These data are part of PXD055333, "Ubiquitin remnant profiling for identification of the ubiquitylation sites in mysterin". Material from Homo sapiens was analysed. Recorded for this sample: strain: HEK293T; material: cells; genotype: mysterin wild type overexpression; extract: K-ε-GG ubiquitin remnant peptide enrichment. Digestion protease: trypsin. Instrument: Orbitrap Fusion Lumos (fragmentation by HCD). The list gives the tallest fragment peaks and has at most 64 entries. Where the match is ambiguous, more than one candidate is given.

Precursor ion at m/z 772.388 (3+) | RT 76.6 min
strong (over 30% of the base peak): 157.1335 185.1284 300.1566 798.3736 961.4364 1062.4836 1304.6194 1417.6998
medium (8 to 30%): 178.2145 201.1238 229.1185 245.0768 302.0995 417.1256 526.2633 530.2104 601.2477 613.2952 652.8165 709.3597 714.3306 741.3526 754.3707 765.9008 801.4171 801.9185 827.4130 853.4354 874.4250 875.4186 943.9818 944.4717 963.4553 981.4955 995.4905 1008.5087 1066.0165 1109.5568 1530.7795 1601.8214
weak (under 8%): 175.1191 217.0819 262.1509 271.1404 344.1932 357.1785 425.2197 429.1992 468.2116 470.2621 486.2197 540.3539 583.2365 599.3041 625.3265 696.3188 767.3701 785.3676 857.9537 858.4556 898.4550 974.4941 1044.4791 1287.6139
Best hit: ALDEGDIALLK(gg)TYGQSTYSR (0.99)
PTMs: a diglycine remnant of ubiquitin on K11; Calculated monoisotopic mass: 2314.1441 Da; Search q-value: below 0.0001; Source protein: 26S proteasome regulatory subunit 7 (PSMC2, P35998); Neutral mass: 2314.142 Da
Ions assigned: a2 at 157.1335; y1 at 175.1191; b2 at 185.1284; internal LD-CO at 201.1238; internal DE-CO at 217.0819; internal LD at 229.1185; internal DE at 245.0768; y2 at 262.1509; b3 at 300.1566; internal DEG at 302.0995; internal K(gg)T at 344.1932; internal GDIA at 357.1785; internal DEGD at 417.1256; y3 at 425.2197; b4 at 429.1992; b5-H2O at 468.2116; b5 at 486.2197; y4 at 526.2633; internal ALLK(gg) at 540.3539; b6-H2O at 583.2365; b6 at 601.2477; y5 at 613.2952; y10^2 at 652.8165; b7-H2O at 696.3188; y11^2 at 709.3597; b7 at 714.3306; y6 at 741.3526; y12^2 at 765.9008; b8 at 785.3676; y7 at 798.3736; y13^2 at 801.4171; y13^2 M+1 at 801.9185; y14^2 at 857.9537; y14^2 M+1 at 858.4556; b9 at 898.4550; y16^2 at 943.9818; y8 at 961.4364; y17^2 at 1008.5087; y9-H2O at 1044.4791; y9 at 1062.4836; y18^2 at 1066.0165; y10-NH3 at 1287.6139; y10 at 1304.6194; y11 at 1417.6998; y12 at 1530.7795; y13 at 1601.8214